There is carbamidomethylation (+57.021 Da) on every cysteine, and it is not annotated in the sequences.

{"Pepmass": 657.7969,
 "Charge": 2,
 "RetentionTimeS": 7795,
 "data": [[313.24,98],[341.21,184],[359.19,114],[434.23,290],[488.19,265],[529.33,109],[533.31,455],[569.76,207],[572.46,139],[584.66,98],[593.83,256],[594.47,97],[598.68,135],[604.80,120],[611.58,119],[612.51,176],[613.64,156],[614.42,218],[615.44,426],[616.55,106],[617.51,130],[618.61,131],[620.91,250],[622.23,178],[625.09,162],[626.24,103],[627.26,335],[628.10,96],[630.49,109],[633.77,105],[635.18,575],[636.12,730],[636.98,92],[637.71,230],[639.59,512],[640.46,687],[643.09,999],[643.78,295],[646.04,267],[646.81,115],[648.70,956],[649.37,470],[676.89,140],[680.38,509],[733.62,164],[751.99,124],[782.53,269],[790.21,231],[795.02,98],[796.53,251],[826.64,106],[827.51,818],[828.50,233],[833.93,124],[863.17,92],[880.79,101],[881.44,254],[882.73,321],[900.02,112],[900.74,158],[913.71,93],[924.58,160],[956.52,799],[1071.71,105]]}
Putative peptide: (carb)-DSIEFFVDGDK (prob. 0.70)
Measured neutral mass: 1313.579 Da
Matched peaks: b3-H2O = 341.21, b3 = 359.19, y4 = 434.23, b4 = 488.19, y5 = 533.31, b5 = 635.18, precursor-H2O++ = 648.70, y6 = 680.38, b6 = 782.53, y7 = 827.51, y7 13C = 828.50, b7 = 881.44, y8 = 956.52

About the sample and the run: Source organism: Bacillus subtilis subsp. subtilis str. 168. The digestion used trypsin. Peptide fragmentation: CID. Fragment masses are of low resolution, good to about 0.5 m/z.